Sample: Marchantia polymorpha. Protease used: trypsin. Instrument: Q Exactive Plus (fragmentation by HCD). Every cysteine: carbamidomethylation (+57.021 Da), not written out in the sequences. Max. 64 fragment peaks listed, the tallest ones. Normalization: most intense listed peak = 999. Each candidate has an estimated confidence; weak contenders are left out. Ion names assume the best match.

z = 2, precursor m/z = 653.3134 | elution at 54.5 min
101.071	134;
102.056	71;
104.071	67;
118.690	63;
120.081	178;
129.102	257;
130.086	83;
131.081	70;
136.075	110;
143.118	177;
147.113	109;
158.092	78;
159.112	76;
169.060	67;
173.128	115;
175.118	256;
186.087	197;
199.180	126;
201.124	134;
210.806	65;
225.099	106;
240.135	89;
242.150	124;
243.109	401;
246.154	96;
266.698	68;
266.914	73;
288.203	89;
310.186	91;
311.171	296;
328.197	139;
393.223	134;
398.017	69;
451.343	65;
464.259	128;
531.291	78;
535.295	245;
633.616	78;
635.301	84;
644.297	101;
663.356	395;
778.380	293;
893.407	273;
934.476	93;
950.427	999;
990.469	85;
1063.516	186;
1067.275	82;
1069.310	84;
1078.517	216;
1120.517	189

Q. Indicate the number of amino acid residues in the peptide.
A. 14 residues.

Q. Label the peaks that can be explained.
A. 175.12 is y1 | 246.15 is y2 | 393.22 is y3 | 464.26 is y4 | 535.30 is y5 | 663.36 is y7 | 778.38 is y8 | 893.41 is y9 | 950.43 is y10 | 1063.52 is y11 | 186.09 is b2 | 243.11 is b3 | 169.06 is b2-17 | 225.10 is b3-18 | 158.09 is a2 | 120.08 is Imm-F

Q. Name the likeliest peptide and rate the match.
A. ANGLGDDGAAAFAR (high)